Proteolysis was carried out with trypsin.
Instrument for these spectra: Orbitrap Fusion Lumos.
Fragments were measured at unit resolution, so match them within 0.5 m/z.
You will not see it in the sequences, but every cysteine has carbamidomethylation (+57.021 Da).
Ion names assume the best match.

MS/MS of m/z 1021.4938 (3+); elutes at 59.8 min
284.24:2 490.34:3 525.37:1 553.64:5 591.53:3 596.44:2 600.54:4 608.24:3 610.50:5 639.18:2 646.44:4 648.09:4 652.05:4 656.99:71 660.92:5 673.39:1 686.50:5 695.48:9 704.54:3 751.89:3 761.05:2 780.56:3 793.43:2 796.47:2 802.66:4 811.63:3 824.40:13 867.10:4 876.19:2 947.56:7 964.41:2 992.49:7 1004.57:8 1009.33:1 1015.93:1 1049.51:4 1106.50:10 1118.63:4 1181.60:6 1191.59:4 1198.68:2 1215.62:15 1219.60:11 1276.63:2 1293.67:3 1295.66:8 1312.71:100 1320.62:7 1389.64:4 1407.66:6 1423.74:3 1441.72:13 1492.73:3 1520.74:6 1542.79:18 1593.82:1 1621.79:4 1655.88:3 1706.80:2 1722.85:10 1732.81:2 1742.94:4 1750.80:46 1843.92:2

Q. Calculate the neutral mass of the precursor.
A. 3061.460 Da; that is (m/z − 1.00728) times 3.

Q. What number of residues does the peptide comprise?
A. 30 residues long.

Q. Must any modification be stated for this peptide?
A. Modifications to report: none.

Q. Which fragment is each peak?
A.
490.34  y4
646.44  y6 +GV
793.43  y7 +F
947.56  y9 +PG
1004.57  y10 +G
1118.63  y11 +N
1215.62  y12 +P
1312.71  y13 +P
656.99  y13++
1441.72  y14 +E
1542.79  y15 +T
1655.88  y16 +L
1742.94  y17 +S
1843.92  y18 +T
824.40  b7
992.49  b9 +PA
1049.51  b10 +G
1106.50  b11 +G
1219.60  b12 +L
610.50  b12++
1320.62  b13 +T
660.92  b13++
1407.66  b14 +S
704.54  b14++
1520.74  b15 +L
1621.79  b16 +T
811.63  b16++
1750.80  b17 +E
1198.68  y12-NH3
1295.66  y13-NH3
1423.74  y14-H2O
1389.64  b14-H2O
751.89  b15-H2O++
1732.81  b17-H2O
867.10  b17-H2O++
796.47  a7
1191.59  a12
1722.85  a17
695.48  b14-H2O++ or b6

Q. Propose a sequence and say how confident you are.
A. SGRFSCEPAGGLTSLTEPPNGPGFGVRSDL - 0.99